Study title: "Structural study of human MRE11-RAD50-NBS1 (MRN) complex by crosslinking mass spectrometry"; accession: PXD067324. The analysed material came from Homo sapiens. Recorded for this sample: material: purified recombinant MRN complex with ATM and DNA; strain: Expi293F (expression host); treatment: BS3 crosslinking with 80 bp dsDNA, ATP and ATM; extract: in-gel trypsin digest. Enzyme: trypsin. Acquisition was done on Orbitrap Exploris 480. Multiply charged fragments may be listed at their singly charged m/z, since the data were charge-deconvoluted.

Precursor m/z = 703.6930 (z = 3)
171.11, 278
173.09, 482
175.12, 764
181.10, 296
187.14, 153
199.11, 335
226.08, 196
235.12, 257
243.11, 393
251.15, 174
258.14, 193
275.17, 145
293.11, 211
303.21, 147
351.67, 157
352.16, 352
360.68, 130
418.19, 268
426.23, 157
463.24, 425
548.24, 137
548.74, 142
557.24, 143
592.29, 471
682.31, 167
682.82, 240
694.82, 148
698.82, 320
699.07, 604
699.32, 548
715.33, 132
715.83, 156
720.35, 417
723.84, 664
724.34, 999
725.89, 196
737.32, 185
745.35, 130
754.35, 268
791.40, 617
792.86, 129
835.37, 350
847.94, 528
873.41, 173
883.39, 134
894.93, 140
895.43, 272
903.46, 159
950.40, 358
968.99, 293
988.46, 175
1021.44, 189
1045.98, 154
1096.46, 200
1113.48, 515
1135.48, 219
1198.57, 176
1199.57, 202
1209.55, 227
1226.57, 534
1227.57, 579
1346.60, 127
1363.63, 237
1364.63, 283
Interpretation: TANQLMNDFAEKETLKQK
Probability: 0.90
Chemical formula: C90H149N25O31S
Precursor error: -0.0 ppm
Share of listed intensity explained: 20%
Bonds covered: 6 of 17
Protein match: DNA repair protein RAD50 (RAD50, Q92878)
Position in protein: 410-427
Neutral mass: 2108.057 Da
Stretches of unproven order: T1-A2, N3-Q4, N7-K12, E13-K16, Q17-K18
Fragment matches: 791.40 -> y13(2+), 847.94 -> y14(2+), 173.09 -> b2, 968.99 -> y16(2+), 1364.63 -> b12 iso1, 682.82 -> b12(2+) iso1, 1363.63 -> b12, 725.89 -> y12(2+), 258.14 -> y2-17, 682.31 -> b12(2+), 903.46 -> y15-17(2+), 275.17 -> y2, 1346.60 -> b12-17